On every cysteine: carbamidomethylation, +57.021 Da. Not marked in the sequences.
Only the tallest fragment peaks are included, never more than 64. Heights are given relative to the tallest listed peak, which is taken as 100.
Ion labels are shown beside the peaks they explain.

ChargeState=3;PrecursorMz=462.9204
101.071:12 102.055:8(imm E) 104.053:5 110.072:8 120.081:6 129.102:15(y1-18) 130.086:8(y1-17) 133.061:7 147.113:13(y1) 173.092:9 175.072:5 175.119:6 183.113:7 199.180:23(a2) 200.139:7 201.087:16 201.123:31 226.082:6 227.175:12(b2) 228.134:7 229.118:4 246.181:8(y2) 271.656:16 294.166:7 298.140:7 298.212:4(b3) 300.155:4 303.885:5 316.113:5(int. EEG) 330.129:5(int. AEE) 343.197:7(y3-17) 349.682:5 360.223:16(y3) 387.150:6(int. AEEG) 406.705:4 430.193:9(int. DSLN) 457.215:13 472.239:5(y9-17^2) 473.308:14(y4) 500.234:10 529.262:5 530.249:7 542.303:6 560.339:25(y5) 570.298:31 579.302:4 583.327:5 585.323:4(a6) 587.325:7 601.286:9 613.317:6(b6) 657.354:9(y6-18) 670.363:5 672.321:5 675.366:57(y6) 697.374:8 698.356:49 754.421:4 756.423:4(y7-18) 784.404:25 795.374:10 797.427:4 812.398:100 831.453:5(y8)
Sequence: LIAEEGVDSLNVK, probability 0.99
Molecular formula: C60H103N15O22
Monoisotopic mass: 1385.7402 Da
Explained intensity: 35%
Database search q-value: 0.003
Protein: Mitochondrial proton/calcium exchanger protein (LETM1, O95202)
Residues: 361-373
Organism: Homo sapiens
Neutral mass: 1385.739 Da
Order not fixed by the main ion series: none

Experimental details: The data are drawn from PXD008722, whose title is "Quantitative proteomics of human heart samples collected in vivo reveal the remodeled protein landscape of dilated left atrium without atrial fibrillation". Source species: Homo sapiens. Recorded for this sample: material: right atrium biopsy; clinical group: mitral valve regurgitation; fraction: 1. Peptides were produced with trypsin as the protease. MS/MS on Q Exactive, fragmentation by HCD.